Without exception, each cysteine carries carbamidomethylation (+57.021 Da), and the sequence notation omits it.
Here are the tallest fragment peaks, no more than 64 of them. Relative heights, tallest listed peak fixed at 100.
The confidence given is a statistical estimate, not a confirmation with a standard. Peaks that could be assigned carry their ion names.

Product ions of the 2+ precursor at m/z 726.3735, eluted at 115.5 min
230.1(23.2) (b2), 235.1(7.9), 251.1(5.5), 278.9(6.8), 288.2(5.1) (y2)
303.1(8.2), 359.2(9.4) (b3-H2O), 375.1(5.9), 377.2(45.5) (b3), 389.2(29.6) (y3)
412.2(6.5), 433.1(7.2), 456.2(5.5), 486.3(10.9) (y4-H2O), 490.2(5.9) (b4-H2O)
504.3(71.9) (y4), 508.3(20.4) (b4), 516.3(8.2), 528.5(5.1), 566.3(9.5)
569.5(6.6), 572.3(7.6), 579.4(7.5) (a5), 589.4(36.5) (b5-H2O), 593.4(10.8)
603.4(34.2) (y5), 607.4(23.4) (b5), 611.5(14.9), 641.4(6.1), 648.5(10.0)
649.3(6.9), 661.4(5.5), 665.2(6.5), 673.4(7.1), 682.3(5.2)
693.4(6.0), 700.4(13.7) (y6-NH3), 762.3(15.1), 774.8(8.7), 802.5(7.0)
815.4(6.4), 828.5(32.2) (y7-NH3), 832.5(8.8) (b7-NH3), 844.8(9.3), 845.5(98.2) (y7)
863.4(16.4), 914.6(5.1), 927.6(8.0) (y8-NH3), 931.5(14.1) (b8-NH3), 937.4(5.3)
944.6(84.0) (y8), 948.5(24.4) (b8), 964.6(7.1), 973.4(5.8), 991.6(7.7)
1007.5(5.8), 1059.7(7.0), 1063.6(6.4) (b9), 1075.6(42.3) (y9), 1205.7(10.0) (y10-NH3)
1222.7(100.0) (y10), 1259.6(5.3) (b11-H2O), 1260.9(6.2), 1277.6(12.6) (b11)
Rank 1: TQFMVQNVDTIR [99%]
Modifications: none | Elemental formula: C62H102N18O20S | Precursor mass error: +5.9 ppm | Matched intensity: 74% | Backbone bonds with an ion: 9 of 11 | Precursor neutral mass: 1450.732 Da

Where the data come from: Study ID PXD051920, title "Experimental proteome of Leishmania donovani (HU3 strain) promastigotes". The material is from Leishmania donovani. Deep proteome profiling of Leishmania donovani HU3 promastigotes used for proteogenomic re-annotation of the genome, including new protein-coding genes, N-terminal extensions and post-translational modifications. A single cultured sample was digested by different procedures (S-Trap or in-gel, trypsin or chymotrypsin) and analysed by LC-MS/MS; there are no experimental groups. Conditions of this sample: strain: HU3; material: promastigote cells; time: mid-logarithmic growth phase; medium: RPMI with 10% fetal bovine serum and hemin. The enzyme used for digestion was trypsin. Instrument = LTQ Orbitrap Velos. Fragment tolerance: 0.5 m/z.